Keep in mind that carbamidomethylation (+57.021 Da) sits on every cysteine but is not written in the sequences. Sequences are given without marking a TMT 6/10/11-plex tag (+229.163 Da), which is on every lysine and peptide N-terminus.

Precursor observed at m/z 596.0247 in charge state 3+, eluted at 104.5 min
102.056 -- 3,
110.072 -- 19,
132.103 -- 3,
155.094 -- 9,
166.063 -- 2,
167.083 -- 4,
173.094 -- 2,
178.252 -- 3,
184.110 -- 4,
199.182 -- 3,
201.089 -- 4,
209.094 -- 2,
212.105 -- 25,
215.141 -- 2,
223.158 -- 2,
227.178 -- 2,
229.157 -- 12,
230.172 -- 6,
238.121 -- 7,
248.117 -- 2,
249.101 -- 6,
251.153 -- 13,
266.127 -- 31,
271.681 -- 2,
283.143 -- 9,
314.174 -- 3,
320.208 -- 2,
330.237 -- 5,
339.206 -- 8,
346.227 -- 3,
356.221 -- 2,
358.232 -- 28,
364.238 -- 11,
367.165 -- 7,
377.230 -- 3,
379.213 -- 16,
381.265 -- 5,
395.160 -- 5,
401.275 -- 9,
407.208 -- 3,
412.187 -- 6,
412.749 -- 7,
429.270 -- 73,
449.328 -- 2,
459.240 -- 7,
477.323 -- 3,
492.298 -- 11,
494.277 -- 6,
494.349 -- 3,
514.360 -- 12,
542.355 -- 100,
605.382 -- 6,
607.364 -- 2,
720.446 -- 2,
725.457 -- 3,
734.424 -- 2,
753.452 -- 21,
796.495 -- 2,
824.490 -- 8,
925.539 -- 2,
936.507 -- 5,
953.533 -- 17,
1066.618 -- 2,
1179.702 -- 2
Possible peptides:
#1 QALPNAEILIHQPL (0.99)
Formula: C79[13C]4H137N20[15N]O22; Monoisotopic mass: 1785.0352 Da; Error: +9.6 ppm; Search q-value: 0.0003; Precursor neutral mass: 1785.052 Da; Specificity: one end was not made by the enzyme; Residues the ladder does not order: P4-N5, H11-Q12
Assigned peaks:
542.36 → b3
429.27 → b2
266.13 → int HQ
358.23 → b1
212.11 → int PN
753.45 → b5
110.07 → immonium H
953.53 → b7
379.21 → int IHQ
251.15 → int IH
514.36 → a3
229.16 → y2
492.30 → int LIHQ
364.24 → int LIH
283.14 → int PNA
401.28 → a2
824.49 → b6
339.21 → y3-18
230.17 → whole tag
494.28 → y4
412.19 → int PNAE
330.24 → a1
936.51 → b7-17
184.11 → int PN-28
201.09 → int AE
199.18 → int IL-28
477.32 → int ILIH
132.10 → y1
102.06 → immonium E
314.17 → int AEI
725.46 → a5
227.18 → int IL
925.54 → a7
1066.62 → b8
720.45 → y6
356.22 → int EIL
607.36 → y5
796.50 → a6
223.16 → int IH-28
173.09 → int AE-28
1179.70 → b9

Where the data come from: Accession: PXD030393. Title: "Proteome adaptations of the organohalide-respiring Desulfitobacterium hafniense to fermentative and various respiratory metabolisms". The sample material stems from Desulfitobacterium hafniense DCB-2. Sample conditions: strain: DCB-2; material: cells; extract: OFF-Gel peptide fraction; fraction: 05. Digestion protease: trypsin. Setup: Orbitrap Fusion Lumos, HCD.